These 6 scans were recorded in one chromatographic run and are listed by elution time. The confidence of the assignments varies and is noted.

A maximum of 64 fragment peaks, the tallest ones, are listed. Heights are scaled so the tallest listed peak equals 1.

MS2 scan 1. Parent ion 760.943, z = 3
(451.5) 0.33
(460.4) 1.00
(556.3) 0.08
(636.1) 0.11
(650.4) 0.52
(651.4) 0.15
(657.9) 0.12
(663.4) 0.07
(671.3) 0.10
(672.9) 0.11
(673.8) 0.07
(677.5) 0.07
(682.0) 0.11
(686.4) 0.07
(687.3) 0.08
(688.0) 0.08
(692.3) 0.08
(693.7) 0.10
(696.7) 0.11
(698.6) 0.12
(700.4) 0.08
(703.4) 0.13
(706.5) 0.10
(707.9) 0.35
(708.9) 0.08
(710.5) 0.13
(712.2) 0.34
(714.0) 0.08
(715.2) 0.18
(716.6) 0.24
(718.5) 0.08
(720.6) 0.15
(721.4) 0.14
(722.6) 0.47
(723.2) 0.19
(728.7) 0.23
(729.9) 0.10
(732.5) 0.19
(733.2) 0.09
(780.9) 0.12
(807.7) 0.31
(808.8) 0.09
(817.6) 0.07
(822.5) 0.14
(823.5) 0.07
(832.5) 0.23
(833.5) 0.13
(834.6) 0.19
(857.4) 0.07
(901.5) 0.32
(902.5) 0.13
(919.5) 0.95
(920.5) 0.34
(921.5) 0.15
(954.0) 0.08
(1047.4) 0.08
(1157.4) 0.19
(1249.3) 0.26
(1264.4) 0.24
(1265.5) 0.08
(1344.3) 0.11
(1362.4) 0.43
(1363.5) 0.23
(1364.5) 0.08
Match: TAS[+79.9663]DTDSSY[+79.9663]C[+58.0055]IPTAGM[+15.9949]SPSR (very weak); or TAS[+79.9663]DTDSS[+79.9663]YC[+58.0055]IPTAGM[+15.9949]SPSR (very weak); or TASDT[+79.9663]DSSY[+79.9663]C[+58.0055]IPTAGM[+15.9949]SPSR (very weak); or TAS[+79.9663]DTDS[+79.9663]SYC[+58.0055]IPTAGM[+15.9949]SPSR (very weak)
Localization is not certain.
Neutral mass: 2279.807 Da
Peak labels (first sequence): 460.4 is y9(2+), 556.3 is b5, 650.4 is y6, 651.4 is y6+i, 671.3 is b6, 672.9 is b11-H2O(2+), 682.0 is b11(2+), 703.4 is y7-H2O, 728.7 is p-H3PO4(3+), 780.9 is b13(2+), 807.7 is b14-H2O(2+), 822.5 is y8, 823.5 is y8+i, 901.5 is y9-H2O, 902.5 is y9-H2O+i, 919.5 is y9, 920.5 is y9+i, 1249.3 is b10, 1264.4 is b11-H3PO4, 1265.5 is b11-H3PO4+i, 1362.4 is b11, 1363.5 is b11+i

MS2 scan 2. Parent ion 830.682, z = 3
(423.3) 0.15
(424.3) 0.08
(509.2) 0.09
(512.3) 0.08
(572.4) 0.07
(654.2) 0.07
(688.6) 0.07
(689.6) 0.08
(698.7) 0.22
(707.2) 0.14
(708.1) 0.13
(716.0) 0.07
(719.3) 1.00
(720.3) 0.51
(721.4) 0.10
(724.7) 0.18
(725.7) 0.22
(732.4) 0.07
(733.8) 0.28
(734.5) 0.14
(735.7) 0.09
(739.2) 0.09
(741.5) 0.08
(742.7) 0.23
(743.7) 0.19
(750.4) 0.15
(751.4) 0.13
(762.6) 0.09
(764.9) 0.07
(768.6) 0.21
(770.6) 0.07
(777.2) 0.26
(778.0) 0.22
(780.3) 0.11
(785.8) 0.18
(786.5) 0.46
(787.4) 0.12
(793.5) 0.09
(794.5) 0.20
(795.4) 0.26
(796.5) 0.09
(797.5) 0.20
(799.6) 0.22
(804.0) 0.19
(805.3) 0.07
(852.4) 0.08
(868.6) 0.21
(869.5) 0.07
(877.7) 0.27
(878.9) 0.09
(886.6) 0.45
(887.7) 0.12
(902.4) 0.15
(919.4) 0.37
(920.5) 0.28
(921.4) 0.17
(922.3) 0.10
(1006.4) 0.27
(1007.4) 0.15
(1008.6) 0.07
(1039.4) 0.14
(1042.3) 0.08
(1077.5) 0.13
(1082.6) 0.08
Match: TATC[+58.0055]HSSSSPPIDAASAEPY[+79.9663]GFR (strong)
Protein match: Microtubule-associated protein 1B (MAP1B, P46821)
Neutral mass: 2489.024 Da
Peak labels: 509.2 is b10(2+), 572.4 is b5, 707.2 is b14(2+), 719.3 is y5, 720.3 is y5+i, 785.8 is y14(2+), 786.5 is b16(2+), 805.3 is a8, 886.6 is b18(2+), 902.4 is b9-H2O or y7-NH3, 919.4 is y7, 1006.4 is y8, 1007.4 is y8+i, 1077.5 is y9

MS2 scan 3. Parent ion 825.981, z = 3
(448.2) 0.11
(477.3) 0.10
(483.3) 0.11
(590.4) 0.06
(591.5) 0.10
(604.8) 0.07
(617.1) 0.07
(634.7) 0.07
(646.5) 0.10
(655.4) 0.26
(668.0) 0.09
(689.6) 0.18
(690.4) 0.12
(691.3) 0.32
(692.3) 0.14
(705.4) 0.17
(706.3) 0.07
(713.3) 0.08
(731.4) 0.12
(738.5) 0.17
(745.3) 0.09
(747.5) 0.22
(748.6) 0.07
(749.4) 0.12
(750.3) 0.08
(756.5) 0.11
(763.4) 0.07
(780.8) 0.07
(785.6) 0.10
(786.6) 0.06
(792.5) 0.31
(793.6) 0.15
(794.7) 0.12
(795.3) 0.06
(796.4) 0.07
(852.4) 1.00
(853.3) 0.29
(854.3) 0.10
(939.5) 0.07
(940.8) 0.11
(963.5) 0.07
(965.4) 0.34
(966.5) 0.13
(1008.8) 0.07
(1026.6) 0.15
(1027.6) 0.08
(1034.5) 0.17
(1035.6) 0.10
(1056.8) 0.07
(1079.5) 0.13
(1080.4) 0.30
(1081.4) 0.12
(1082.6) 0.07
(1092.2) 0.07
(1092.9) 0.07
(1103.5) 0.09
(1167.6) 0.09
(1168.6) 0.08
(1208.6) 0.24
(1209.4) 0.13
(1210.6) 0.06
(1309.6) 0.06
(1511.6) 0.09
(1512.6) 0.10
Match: TPQASTY[+79.9663]SYETSDLC[+58.0055]Y[+79.9663]TAEK (very weak); or TPQASTYS[+79.9663]YETSDLC[+58.0055]Y[+79.9663]TAEK (very weak); or TPQASTYSY[+79.9663]ETSDLC[+58.0055]Y[+79.9663]TAEK (very weak); or T[+79.9663]PQASTYSYETSDLC[+58.0055]Y[+79.9663]TAEK (very weak)
Localization is not certain.
Neutral mass: 2474.921 Da
Peak labels (first sequence): 448.2 is y4, 483.3 is y7(2+), 604.8 is b10(2+), 634.7 is y10(2+), 646.5 is b11-H2O(2+), 655.4 is b11(2+), 691.3 is y5, 692.3 is y5+i, 747.5 is b13-H2O(2+), 756.5 is b13(2+), 780.8 is y12(2+), 852.4 is y6, 853.3 is y6+i, 965.4 is y7, 966.5 is y7+i, 1079.5 is b9, 1080.4 is y8, 1081.4 is y8+i, 1092.2 is b18-H2O(2+), 1167.6 is y9, 1168.6 is y9+i, 1208.6 is b10, 1209.4 is b10+i, 1309.6 is b11, 1511.6 is b13, 1512.6 is b13+i

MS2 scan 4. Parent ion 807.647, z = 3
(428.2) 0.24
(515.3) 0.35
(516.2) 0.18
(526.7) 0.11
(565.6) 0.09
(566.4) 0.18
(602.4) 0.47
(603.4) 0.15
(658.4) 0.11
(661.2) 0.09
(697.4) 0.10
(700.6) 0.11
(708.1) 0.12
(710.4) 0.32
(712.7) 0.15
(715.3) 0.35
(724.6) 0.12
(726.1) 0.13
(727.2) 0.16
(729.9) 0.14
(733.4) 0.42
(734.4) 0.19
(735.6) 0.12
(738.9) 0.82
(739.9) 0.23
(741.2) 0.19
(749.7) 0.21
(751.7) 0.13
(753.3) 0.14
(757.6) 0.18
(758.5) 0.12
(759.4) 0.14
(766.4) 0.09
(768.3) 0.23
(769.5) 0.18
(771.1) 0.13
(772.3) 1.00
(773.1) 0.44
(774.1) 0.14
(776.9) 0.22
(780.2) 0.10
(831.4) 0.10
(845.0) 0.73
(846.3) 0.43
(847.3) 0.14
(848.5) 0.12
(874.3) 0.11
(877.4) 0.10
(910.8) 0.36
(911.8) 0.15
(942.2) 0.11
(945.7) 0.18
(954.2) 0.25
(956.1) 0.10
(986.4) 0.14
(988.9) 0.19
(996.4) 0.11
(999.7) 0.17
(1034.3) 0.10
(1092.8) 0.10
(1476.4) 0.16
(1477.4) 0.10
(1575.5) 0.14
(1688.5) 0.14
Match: APY[+79.9663]TC[+58.0055]GGDSDQY[+79.9663]VLMSSPVGR (weak); or APY[+79.9663]TC[+58.0055]GGDS[+79.9663]DQYVLMSSPVGR (very weak); or APYT[+79.9663]C[+58.0055]GGDS[+79.9663]DQYVLMSSPVGR (very weak); or APYT[+79.9663]C[+58.0055]GGDSDQY[+79.9663]VLMSSPVGR (very weak)
Localization is not certain.
Protein match: Insulin receptor substrate 2 (IRS2, Q9Y4H2)
Neutral mass: 2419.919 Da
Peak labels (first sequence): 428.2 is y4, 515.3 is y5, 602.4 is y6, 603.4 is y6+i, 729.9 is b12-H2O(2+), 733.4 is y7, 734.4 is y7+i, 738.9 is b12(2+), 845.0 is b14(2+), 874.3 is y16(2+), 945.7 is y9, 996.4 is y18-H2O(2+), 1476.4 is b12, 1477.4 is b12+i, 1575.5 is b13, 1688.5 is b14

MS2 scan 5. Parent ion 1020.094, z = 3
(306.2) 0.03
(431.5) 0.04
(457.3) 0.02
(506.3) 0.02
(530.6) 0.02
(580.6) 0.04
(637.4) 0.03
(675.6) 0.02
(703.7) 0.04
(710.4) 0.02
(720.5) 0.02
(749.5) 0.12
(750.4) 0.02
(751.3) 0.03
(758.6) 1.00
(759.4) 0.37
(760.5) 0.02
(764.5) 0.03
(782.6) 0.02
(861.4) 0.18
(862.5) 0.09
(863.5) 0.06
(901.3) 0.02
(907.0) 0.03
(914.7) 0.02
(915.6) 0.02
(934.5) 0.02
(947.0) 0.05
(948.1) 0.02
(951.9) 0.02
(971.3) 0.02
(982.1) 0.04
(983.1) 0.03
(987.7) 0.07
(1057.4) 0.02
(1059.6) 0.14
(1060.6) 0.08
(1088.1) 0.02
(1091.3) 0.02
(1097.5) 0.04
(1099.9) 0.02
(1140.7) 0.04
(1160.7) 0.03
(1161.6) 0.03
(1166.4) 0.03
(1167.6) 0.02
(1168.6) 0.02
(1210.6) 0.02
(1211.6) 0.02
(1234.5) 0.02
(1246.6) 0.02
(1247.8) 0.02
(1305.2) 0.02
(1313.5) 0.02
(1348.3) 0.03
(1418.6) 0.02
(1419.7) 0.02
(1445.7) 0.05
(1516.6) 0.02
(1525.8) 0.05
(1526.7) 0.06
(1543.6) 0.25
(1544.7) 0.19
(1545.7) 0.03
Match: YSLADQTSGDQS[+79.9663]PLPPC[+58.0055]TPTPPC[+58.0055]AEMR (moderate); or YSLADQTS[+79.9663]GDQSPLPPC[+58.0055]TPTPPC[+58.0055]AEMR (very weak)
Localization is not certain.
Protein match: Tyrosine-protein phosphatase non-receptor type 11 (PTPN11, Q06124)
Neutral mass: 3057.260 Da
Peak labels (first sequence): 306.2 is y2, 749.5 is y13-H2O(2+), 758.6 is y13(2+), 764.5 is y6, 861.4 is y7, 862.5 is y7+i, 947.0 is y16(2+), 1059.6 is y9, 1060.6 is y9+i, 1088.1 is y19-H2O(2+), 1140.7 is y20(2+), 1160.7 is y10, 1166.4 is b11, 1167.6 is b11+i, 1348.3 is y24(2+), 1445.7 is b14-H3PO4, 1525.8 is b14-H2O, 1526.7 is b14-NH3, 1543.6 is b14, 1544.7 is b14+i

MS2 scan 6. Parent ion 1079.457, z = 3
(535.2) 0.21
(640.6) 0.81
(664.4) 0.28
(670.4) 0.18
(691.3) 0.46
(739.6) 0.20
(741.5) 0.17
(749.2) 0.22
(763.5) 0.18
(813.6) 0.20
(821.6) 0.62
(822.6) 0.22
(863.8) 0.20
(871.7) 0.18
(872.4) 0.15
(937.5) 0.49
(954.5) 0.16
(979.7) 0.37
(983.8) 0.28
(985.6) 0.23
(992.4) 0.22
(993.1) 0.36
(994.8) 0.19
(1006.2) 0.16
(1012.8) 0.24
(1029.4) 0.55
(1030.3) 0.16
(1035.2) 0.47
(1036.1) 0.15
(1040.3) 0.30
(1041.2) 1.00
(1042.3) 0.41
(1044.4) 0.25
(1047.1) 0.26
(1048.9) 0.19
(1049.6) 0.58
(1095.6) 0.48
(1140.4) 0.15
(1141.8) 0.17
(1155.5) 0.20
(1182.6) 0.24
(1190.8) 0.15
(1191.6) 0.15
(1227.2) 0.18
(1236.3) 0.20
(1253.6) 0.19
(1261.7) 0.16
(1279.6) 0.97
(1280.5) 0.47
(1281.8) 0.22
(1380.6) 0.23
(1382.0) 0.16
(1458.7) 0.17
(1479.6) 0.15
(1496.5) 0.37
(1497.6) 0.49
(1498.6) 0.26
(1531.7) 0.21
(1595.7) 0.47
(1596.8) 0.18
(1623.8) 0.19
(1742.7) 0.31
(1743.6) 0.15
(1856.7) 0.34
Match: VS(+79.97)PSSTEADGELY(+79.97)VFNTPSGTSSVETQMR (weak); or VSPSS(+79.97)TEADGELY(+79.97)VFNTPSGTSSVETQMR (very weak); or VSPS(+79.97)STEADGELY(+79.97)VFNTPSGTSSVETQMR (very weak); or VSPSST(+79.97)EADGELY(+79.97)VFNTPSGTSSVETQMR (very weak)
Localization is not certain.
Protein match: GRB2-associated-binding protein 1 (GAB1, Q13480)
Neutral mass: 3235.349 Da
Peak labels (first sequence): 535.2 is y4, 640.6 is y12(2+), 664.4 is y5, 670.4 is b7-H3PO4, 741.5 is b8-H3PO4, 763.5 is y6, 821.6 is y15(2+), 937.5 is y8, 954.5 is b9, 979.7 is b17(2+), 992.4 is y17(2+), 1047.1 is p-H3PO4(3+), 1048.9 is y18(2+), 1095.6 is y10, 1140.4 is b11, 1155.5 is b12-H3PO4, 1182.6 is y11, 1190.8 is y21-H2O(2+), 1253.6 is b12, 1261.7 is y12-H2O, 1279.6 is y12, 1280.5 is y12+i, 1380.6 is y13, 1496.5 is b13, 1531.7 is b28(2+), 1595.7 is b14, 1596.8 is b14+i, 1623.8 is y15-H2O, 1742.7 is b15, 1743.6 is b15+i, 1856.7 is b16

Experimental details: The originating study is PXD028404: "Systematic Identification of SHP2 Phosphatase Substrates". The sample originates from Homo sapiens. The study identifies direct substrates of the tyrosine phosphatase SHP2 (PTPN11) by combining three phosphoproteomic experiments in SHP2-knockout HEK293 cells re-expressing wild-type or substrate-trapping (C459S/D425A) SHP2 after EGF stimulation. The experiments are pull-down of the trapping mutant complex, global phosphotyrosine profiling, and an in vitro dephosphorylation assay of vanadate-released trapped substrates. DOK1 pull-downs were used for validation. Sample details: strain: HEK293 SHP2 knockout; material: cells; genotype: SHP2 C459S/D425A substrate-trapping mutant; treatment: EGF; extract: SHP2 substrate-trap immunoprecipitation, PolyMAC phosphopeptide enrichment. The sample was digested using trypsin. For these measurements the instrument was LTQ Orbitrap Velos and fragmentation was done by CID. Fragment m/z values are accurate only to about 0.5.